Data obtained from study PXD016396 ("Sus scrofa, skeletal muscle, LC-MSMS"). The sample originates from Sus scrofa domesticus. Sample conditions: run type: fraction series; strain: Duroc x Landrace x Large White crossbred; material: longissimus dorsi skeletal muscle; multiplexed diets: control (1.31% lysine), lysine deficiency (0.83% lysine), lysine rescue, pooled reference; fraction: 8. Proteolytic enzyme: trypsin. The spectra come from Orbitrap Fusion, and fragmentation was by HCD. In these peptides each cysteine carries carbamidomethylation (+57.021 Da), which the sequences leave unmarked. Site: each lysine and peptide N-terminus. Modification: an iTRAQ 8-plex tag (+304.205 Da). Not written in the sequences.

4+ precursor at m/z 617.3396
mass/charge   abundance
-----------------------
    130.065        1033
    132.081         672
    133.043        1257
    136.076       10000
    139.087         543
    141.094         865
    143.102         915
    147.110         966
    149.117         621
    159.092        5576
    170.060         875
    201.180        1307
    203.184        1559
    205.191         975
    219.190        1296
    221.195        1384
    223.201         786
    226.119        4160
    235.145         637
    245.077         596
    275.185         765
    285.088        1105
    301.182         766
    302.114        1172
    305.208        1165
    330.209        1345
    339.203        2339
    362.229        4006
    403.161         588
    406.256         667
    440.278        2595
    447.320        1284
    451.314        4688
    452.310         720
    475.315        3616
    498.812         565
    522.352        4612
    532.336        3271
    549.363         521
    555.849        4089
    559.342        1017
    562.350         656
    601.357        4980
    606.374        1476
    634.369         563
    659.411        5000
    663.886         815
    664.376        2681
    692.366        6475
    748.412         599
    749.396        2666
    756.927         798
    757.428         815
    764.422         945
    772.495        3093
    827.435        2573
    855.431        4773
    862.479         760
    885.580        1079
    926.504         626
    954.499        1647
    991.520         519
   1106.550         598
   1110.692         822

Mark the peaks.
C(cam) immonium at 133.043, Y immonium at 136.076, W immonium at 159.092, internal PQ at 226.119, internal WD at 302.114, y3^2 at 330.209, internal PQI at 339.203, b1 at 362.229, internal WDT at 403.161, a2 at 447.320, y1 at 451.314, b2 at 475.315, y6-17^2 at 498.812, y2 at 522.352, b3 at 532.336, y7^2 at 555.849, y8^2 at 606.374, y3 at 659.411, y9^2 at 663.886, a4 at 664.376, b4 at 692.366, y10-17^2 at 748.412, y10^2 at 756.927, y10^2 M+1 at 757.428, y4 at 772.495, a5 at 827.435, b5 at 855.431, y5 at 885.580, a6 at 926.504, b6 at 954.499, y7 at 1110.692

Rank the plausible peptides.
GIGCYVWDTPQILHAK
Confidence: 0.99
Alternative assignments: n/a

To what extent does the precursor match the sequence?
From the calculated m/z, 617.3410, an error of -2.3 ppm follows.

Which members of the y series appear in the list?
y1, y2, y3, y4, y5, y7, y8, y9 and y10.

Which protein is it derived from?
Nebulin isoform 3 (A0A481BBQ7), residues 4580 to 4595; number of other genes with the same peptide: 83.

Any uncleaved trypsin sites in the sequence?
No, none.